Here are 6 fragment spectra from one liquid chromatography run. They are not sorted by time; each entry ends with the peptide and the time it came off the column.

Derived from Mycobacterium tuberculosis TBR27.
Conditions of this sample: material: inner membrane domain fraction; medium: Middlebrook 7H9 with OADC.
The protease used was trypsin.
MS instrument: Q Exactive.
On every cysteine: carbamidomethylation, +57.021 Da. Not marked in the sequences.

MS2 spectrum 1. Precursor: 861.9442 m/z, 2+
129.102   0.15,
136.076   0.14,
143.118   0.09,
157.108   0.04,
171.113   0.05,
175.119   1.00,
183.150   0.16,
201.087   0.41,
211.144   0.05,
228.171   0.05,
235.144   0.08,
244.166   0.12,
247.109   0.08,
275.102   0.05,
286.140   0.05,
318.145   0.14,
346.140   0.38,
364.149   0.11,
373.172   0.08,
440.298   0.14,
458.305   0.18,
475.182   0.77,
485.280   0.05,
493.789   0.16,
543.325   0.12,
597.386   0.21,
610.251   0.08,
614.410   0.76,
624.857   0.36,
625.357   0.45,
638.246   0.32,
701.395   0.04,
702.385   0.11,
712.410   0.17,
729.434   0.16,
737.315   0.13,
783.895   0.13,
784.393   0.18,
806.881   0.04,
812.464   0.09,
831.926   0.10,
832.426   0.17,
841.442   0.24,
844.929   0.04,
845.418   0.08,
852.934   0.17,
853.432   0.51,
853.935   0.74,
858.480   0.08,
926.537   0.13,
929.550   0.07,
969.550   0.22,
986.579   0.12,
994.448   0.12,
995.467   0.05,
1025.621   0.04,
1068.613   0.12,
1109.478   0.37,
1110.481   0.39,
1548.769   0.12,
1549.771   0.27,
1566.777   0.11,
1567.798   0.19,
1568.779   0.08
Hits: {"(-17.03)-QYAEYVKEDVAIRR": "99%"}
Assigned peaks:
129.102   0.15 (unassigned),
136.076   0.14 (imm(Y)),
143.118   0.09 (int. VA-CO),
157.108   0.04 (y1-H2O),
171.113   0.05 (int. VA),
175.119   1.00 (y1),
183.150   0.16 (unassigned),
201.087   0.41 (int. AE),
211.144   0.05 (unassigned),
228.171   0.05 (int. VK),
235.144   0.08 (unassigned),
244.166   0.12 (unassigned),
247.109   0.08 (a2),
275.102   0.05 (b2),
286.140   0.05 (int. DVA),
318.145   0.14 (a3),
346.140   0.38 (b3),
364.149   0.11 (int. YAE),
373.172   0.08 (int. KED),
440.298   0.14 (int. VAIR),
458.305   0.18 (unassigned),
475.182   0.77 (b4),
485.280   0.05 (y8-NH3²⁺),
493.789   0.16 (y8²⁺),
543.325   0.12 (y9²⁺),
597.386   0.21 (y5-NH3),
610.251   0.08 (a5),
614.410   0.76 (y5),
624.857   0.36 (y10²⁺),
625.357   0.45 (y10²⁺ isotope),
638.246   0.32 (b5),
701.395   0.04 (unassigned),
702.385   0.11 (unassigned),
712.410   0.17 (y6-NH3),
729.434   0.16 (y6),
737.315   0.13 (b6),
783.895   0.13 (unassigned),
784.393   0.18 (unassigned),
806.881   0.04 (unassigned),
812.464   0.09 (unassigned),
831.926   0.10 (unassigned),
832.426   0.17 (unassigned),
841.442   0.24 (unassigned),
844.929   0.04 (unassigned),
845.418   0.08 (unassigned),
852.934   0.17 (parent-H2O²⁺),
853.432   0.51 (parent-NH3²⁺),
853.935   0.74 (parent-NH3²⁺ isotope),
858.480   0.08 (y7),
926.537   0.13 (unassigned),
929.550   0.07 (unassigned),
969.550   0.22 (y8-NH3),
986.579   0.12 (y8),
994.448   0.12 (b8),
995.467   0.05 (b8 isotope),
1025.621   0.04 (unassigned),
1068.613   0.12 (y9-NH3),
1109.478   0.37 (b9),
1110.481   0.39 (b9 isotope),
1548.769   0.12 (b13),
1549.771   0.27 (unassigned),
1566.777   0.11 (unassigned),
1567.798   0.19 (unassigned),
1568.779   0.08 (unassigned)
RT (min): 48.1

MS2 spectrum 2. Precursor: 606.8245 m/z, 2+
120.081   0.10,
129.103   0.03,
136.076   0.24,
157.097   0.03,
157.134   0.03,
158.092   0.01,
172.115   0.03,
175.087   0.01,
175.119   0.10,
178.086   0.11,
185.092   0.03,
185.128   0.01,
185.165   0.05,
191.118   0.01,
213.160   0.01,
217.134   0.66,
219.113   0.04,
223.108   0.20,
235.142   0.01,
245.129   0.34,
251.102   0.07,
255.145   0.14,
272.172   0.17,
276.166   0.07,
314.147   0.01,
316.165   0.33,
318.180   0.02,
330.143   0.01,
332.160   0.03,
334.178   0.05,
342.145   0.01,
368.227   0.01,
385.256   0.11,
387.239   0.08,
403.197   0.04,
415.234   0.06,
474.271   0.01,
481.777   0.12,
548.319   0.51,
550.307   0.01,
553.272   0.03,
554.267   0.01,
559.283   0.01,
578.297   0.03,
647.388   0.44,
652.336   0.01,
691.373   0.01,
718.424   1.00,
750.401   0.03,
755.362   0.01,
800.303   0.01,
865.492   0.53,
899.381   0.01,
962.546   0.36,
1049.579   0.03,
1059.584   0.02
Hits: {"YSPFAVYLPR": "99%"}
Assigned peaks:
120.081   0.10 (imm(F)),
129.103   0.03 (unassigned),
136.076   0.24 (imm(Y)),
157.097   0.03 (int. SP-CO),
157.134   0.03 (unassigned),
158.092   0.01 (y1-NH3),
172.115   0.03 (unassigned),
175.087   0.01 (unassigned),
175.119   0.10 (y1),
178.086   0.11 (unassigned),
185.092   0.03 (int. SP),
185.128   0.01 (unassigned),
185.165   0.05 (unassigned),
191.118   0.01 (int. FA-CO),
213.160   0.01 (unassigned),
217.134   0.66 (int. PF-CO),
219.113   0.04 (int. FA),
223.108   0.20 (a2),
235.142   0.01 (unassigned),
245.129   0.34 (int. PF),
251.102   0.07 (b2),
255.145   0.14 (y2-NH3),
272.172   0.17 (y2),
276.166   0.07 (unassigned),
314.147   0.01 (int. SPF-H2O),
316.165   0.33 (int. PFA),
318.180   0.02 (int. FAV),
330.143   0.01 (b3-H2O),
332.160   0.03 (int. SPF),
334.178   0.05 (int. AVY),
342.145   0.01 (unassigned),
368.227   0.01 (y3-NH3),
385.256   0.11 (y3),
387.239   0.08 (unassigned),
403.197   0.04 (int. SPFA),
415.234   0.06 (int. PFAV),
474.271   0.01 (unassigned),
481.777   0.12 (y8²⁺),
548.319   0.51 (y4),
550.307   0.01 (unassigned),
553.272   0.03 (unassigned),
554.267   0.01 (unassigned),
559.283   0.01 (unassigned),
578.297   0.03 (int. PFAVY),
647.388   0.44 (y5),
652.336   0.01 (unassigned),
691.373   0.01 (int. PFAVYL),
718.424   1.00 (y6),
750.401   0.03 (unassigned),
755.362   0.01 (unassigned),
800.303   0.01 (unassigned),
865.492   0.53 (y7),
899.381   0.01 (unassigned),
962.546   0.36 (y8),
1049.579   0.03 (y9),
1059.584   0.02 (unassigned)
RT (min): 66.6

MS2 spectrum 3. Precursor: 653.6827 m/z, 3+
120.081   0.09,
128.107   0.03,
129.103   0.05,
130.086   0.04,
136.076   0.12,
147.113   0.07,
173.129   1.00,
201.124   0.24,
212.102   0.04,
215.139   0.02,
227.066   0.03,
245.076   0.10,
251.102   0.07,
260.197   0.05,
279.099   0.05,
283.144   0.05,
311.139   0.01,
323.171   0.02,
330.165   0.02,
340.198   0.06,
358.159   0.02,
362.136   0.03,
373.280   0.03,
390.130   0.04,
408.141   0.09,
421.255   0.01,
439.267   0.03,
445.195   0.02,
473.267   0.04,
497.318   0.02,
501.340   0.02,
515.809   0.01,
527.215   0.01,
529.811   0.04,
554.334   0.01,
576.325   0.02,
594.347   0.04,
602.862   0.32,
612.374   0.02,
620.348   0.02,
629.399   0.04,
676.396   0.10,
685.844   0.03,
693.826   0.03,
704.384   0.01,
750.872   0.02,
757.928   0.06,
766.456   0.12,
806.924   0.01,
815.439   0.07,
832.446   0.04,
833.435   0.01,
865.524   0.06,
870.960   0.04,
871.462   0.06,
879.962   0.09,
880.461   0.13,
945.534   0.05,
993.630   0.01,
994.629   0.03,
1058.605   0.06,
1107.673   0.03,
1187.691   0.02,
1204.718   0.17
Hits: {"SLEDYFPNKVHQQLIK": "99%"}
Assigned peaks:
120.081   0.09 (imm(F)),
128.107   0.03 (unassigned),
129.103   0.05 (y1-H2O),
130.086   0.04 (y1-NH3),
136.076   0.12 (imm(Y)),
147.113   0.07 (y1),
173.129   1.00 (a2),
201.124   0.24 (b2),
212.102   0.04 (int. PN),
215.139   0.02 (unassigned),
227.066   0.03 (int. ED-H2O),
245.076   0.10 (int. ED),
251.102   0.07 (int. DY-CO),
260.197   0.05 (y2),
279.099   0.05 (int. DY),
283.144   0.05 (int. YF-CO),
311.139   0.01 (int. YF),
323.171   0.02 (unassigned),
330.165   0.02 (b3),
340.198   0.06 (int. PNK),
358.159   0.02 (int. LED),
362.136   0.03 (unassigned),
373.280   0.03 (y3),
390.130   0.04 (int. EDY-H2O),
408.141   0.09 (int. EDY),
421.255   0.01 (unassigned),
439.267   0.03 (int. PNKV),
445.195   0.02 (b4),
473.267   0.04 (unassigned),
497.318   0.02 (y8²⁺),
501.340   0.02 (y4),
515.809   0.01 (unassigned),
527.215   0.01 (unassigned),
529.811   0.04 (unassigned),
554.334   0.01 (y9²⁺),
576.325   0.02 (int. PNKVH),
594.347   0.04 (y10-NH3²⁺),
602.862   0.32 (y10²⁺),
612.374   0.02 (y5-NH3),
620.348   0.02 (unassigned),
629.399   0.04 (y5),
676.396   0.10 (y11²⁺),
685.844   0.03 (unassigned),
693.826   0.03 (unassigned),
704.384   0.01 (int. PNKVHQ),
750.872   0.02 (unassigned),
757.928   0.06 (y12²⁺),
766.456   0.12 (y6),
806.924   0.01 (y13-NH3²⁺),
815.439   0.07 (y13²⁺),
832.446   0.04 (unassigned),
833.435   0.01 (unassigned),
865.524   0.06 (y7),
870.960   0.04 (y14-H2O²⁺),
871.462   0.06 (y14-H2O²⁺ isotope),
879.962   0.09 (y14²⁺),
880.461   0.13 (y14²⁺ isotope),
945.534   0.05 (unassigned),
993.630   0.01 (unassigned),
994.629   0.03 (unassigned),
1058.605   0.06 (unassigned),
1107.673   0.03 (y9),
1187.691   0.02 (y10-NH3),
1204.718   0.17 (y10)
RT (min): 54.3

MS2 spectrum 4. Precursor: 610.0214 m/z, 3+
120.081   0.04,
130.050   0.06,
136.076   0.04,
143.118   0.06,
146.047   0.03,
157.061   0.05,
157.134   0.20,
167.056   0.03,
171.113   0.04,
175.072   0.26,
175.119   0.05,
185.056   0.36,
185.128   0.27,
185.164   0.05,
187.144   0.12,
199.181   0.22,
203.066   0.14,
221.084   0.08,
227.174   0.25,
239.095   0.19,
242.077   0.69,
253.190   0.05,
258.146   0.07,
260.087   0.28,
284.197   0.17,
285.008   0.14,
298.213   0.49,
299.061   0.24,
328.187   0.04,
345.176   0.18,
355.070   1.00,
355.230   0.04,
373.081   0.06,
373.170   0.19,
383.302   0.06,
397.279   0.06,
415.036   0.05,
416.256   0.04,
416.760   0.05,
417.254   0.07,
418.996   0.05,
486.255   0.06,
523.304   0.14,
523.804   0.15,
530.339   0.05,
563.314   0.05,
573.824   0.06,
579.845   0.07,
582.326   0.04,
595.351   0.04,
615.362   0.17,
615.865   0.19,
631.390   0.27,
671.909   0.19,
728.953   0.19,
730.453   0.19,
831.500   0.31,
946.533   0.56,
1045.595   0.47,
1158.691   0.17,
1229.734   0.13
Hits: {"DSGLLLAIVDTVTLNRK": "99%"}
Assigned peaks:
120.081   0.04 (unassigned),
130.050   0.06 (unassigned),
136.076   0.04 (unassigned),
143.118   0.06 (int. GL-CO),
146.047   0.03 (unassigned),
157.061   0.05 (unassigned),
157.134   0.20 (int. LA-CO),
167.056   0.03 (unassigned),
171.113   0.04 (int. GL),
175.072   0.26 (a2),
175.119   0.05 (unassigned),
185.056   0.36 (b2-H2O),
185.128   0.27 (int. LA),
185.164   0.05 (unassigned),
187.144   0.12 (unassigned),
199.181   0.22 (int. LL-CO),
203.066   0.14 (b2),
221.084   0.08 (unassigned),
227.174   0.25 (int. LL),
239.095   0.19 (unassigned),
242.077   0.69 (b3-H2O),
253.190   0.05 (unassigned),
258.146   0.07 (int. SGL),
260.087   0.28 (b3),
284.197   0.17 (int. GLL),
285.008   0.14 (unassigned),
298.213   0.49 (int. LLA),
299.061   0.24 (unassigned),
328.187   0.04 (int. IVD),
345.176   0.18 (a4),
355.070   1.00 (unassigned),
355.230   0.04 (unassigned),
373.081   0.06 (unassigned),
373.170   0.19 (b4),
383.302   0.06 (unassigned),
397.279   0.06 (int. GLLL),
415.036   0.05 (unassigned),
416.256   0.04 (y7²⁺),
416.760   0.05 (unassigned),
417.254   0.07 (y3),
418.996   0.05 (unassigned),
486.255   0.06 (b5),
523.304   0.14 (y9²⁺),
523.804   0.15 (y9²⁺ isotope),
530.339   0.05 (y4),
563.314   0.05 (unassigned),
573.824   0.06 (unassigned),
579.845   0.07 (y10²⁺),
582.326   0.04 (unassigned),
595.351   0.04 (unassigned),
615.362   0.17 (y11²⁺),
615.865   0.19 (y11²⁺ isotope),
631.390   0.27 (y5),
671.909   0.19 (y12²⁺),
728.953   0.19 (unassigned),
730.453   0.19 (y6),
831.500   0.31 (y7),
946.533   0.56 (y8),
1045.595   0.47 (y9),
1158.691   0.17 (y10),
1229.734   0.13 (y11)
RT (min): 89.7

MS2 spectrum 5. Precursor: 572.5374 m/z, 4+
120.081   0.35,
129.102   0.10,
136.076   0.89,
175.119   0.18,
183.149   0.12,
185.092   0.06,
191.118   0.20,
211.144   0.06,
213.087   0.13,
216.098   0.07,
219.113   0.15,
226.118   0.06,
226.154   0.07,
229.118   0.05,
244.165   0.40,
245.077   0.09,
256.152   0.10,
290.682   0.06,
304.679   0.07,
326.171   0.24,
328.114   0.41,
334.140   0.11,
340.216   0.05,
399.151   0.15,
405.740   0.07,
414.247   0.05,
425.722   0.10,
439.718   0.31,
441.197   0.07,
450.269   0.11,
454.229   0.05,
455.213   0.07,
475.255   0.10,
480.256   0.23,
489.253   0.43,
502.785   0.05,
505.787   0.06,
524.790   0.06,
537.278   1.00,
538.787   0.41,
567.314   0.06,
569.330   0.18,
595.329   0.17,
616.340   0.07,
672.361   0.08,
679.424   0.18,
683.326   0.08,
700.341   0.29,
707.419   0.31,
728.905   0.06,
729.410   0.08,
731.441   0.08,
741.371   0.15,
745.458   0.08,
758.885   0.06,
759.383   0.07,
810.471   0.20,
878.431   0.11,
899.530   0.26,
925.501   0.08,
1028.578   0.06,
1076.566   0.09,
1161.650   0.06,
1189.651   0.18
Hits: {"AMLRPGDHVVIPDDAYGGTFR": "99%"}
Assigned peaks:
120.081   0.35 (imm(F)),
129.102   0.10 (unassigned),
136.076   0.89 (imm(Y)),
175.119   0.18 (y1),
183.149   0.12 (int. IP-CO),
185.092   0.06 (int. PD-CO),
191.118   0.20 (unassigned),
211.144   0.06 (int. IP),
213.087   0.13 (int. PD),
216.098   0.07 (int. GGT),
219.113   0.15 (unassigned),
226.118   0.06 (unassigned),
226.154   0.07 (unassigned),
229.118   0.05 (unassigned),
244.165   0.40 (unassigned),
245.077   0.09 (unassigned),
256.152   0.10 (unassigned),
290.682   0.06 (unassigned),
304.679   0.07 (unassigned),
326.171   0.24 (int. IPD),
328.114   0.41 (int. PDD),
334.140   0.11 (unassigned),
340.216   0.05 (unassigned),
399.151   0.15 (int. PDDA),
405.740   0.07 (unassigned),
414.247   0.05 (unassigned),
425.722   0.10 (unassigned),
439.718   0.31 (b8²⁺),
441.197   0.07 (int. IPDD),
450.269   0.11 (unassigned),
454.229   0.05 (unassigned),
455.213   0.07 (unassigned),
475.255   0.10 (unassigned),
480.256   0.23 (y4),
489.253   0.43 (b9²⁺),
502.785   0.05 (unassigned),
505.787   0.06 (unassigned),
524.790   0.06 (unassigned),
537.278   1.00 (y5),
538.787   0.41 (b10²⁺),
567.314   0.06 (unassigned),
569.330   0.18 (unassigned),
595.329   0.17 (b11²⁺),
616.340   0.07 (unassigned),
672.361   0.08 (unassigned),
679.424   0.18 (unassigned),
683.326   0.08 (unassigned),
700.341   0.29 (y6),
707.419   0.31 (unassigned),
728.905   0.06 (unassigned),
729.410   0.08 (unassigned),
731.441   0.08 (unassigned),
741.371   0.15 (b7),
745.458   0.08 (unassigned),
758.885   0.06 (b14²⁺),
759.383   0.07 (b14²⁺ isotope),
810.471   0.20 (unassigned),
878.431   0.11 (b8),
899.530   0.26 (unassigned),
925.501   0.08 (unassigned),
1028.578   0.06 (unassigned),
1076.566   0.09 (b10),
1161.650   0.06 (a11),
1189.651   0.18 (b11)
Probably co-isolated: TGVRPPVPLDEVEPASEIVKR, charge 4, m/z 572.82; its peaks: b4 414.25, b7 707.42, y6 731.44, y8 899.53, y9 1028.58
RT (min): 52.6

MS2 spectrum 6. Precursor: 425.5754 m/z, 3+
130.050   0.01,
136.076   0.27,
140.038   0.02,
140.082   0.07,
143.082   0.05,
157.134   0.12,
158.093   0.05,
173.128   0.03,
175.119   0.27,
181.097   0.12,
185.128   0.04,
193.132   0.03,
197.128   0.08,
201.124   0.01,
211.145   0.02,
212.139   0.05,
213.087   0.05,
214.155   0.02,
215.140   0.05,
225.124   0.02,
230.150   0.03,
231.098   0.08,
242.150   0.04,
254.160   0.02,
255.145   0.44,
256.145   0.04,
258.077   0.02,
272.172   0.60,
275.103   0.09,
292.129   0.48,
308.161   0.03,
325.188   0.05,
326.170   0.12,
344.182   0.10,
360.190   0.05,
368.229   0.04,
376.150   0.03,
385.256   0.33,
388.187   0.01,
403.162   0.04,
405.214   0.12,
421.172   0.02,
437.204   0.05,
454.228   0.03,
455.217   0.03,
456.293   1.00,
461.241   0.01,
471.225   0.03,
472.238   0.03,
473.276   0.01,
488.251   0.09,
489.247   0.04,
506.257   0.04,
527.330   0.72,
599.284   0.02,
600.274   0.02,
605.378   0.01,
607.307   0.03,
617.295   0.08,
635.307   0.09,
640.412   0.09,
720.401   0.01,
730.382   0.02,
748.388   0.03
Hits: {"YQLTELAALPR": "99%"}
Assigned peaks:
130.050   0.01 (unassigned),
136.076   0.27 (imm(Y)),
140.038   0.02 (unassigned),
140.082   0.07 (unassigned),
143.082   0.05 (int. AA),
157.134   0.12 (int. LA-CO),
158.093   0.05 (y1-NH3),
173.128   0.03 (unassigned),
175.119   0.27 (y1),
181.097   0.12 (unassigned),
185.128   0.04 (int. LA),
193.132   0.03 (y3²⁺),
197.128   0.08 (int. LT-H2O),
201.124   0.01 (unassigned),
211.145   0.02 (int. LP),
212.139   0.05 (unassigned),
213.087   0.05 (int. TE-H2O),
214.155   0.02 (int. QL-CO),
215.140   0.05 (int. LT),
225.124   0.02 (unassigned),
230.150   0.03 (unassigned),
231.098   0.08 (int. TE),
242.150   0.04 (int. QL),
254.160   0.02 (y2-H2O),
255.145   0.44 (y2-NH3),
256.145   0.04 (y2-NH3 isotope),
258.077   0.02 (unassigned),
272.172   0.60 (y2),
275.103   0.09 (b2-NH3),
292.129   0.48 (b2),
308.161   0.03 (unassigned),
325.188   0.05 (unassigned),
326.170   0.12 (int. LTE-H2O),
344.182   0.10 (int. LTE),
360.190   0.05 (unassigned),
368.229   0.04 (y3-NH3),
376.150   0.03 (unassigned),
385.256   0.33 (y3),
388.187   0.01 (b3-NH3),
403.162   0.04 (unassigned),
405.214   0.12 (b3),
421.172   0.02 (unassigned),
437.204   0.05 (unassigned),
454.228   0.03 (unassigned),
455.217   0.03 (unassigned),
456.293   1.00 (y4),
461.241   0.01 (unassigned),
471.225   0.03 (unassigned),
472.238   0.03 (int. QLTE),
473.276   0.01 (unassigned),
488.251   0.09 (b4-H2O),
489.247   0.04 (b4-H2O isotope),
506.257   0.04 (b4),
527.330   0.72 (y5),
599.284   0.02 (unassigned),
600.274   0.02 (unassigned),
605.378   0.01 (unassigned),
607.307   0.03 (a5),
617.295   0.08 (b5-H2O),
635.307   0.09 (b5),
640.412   0.09 (y6),
720.401   0.01 (a6),
730.382   0.02 (b6-H2O),
748.388   0.03 (b6)
RT (min): 60.9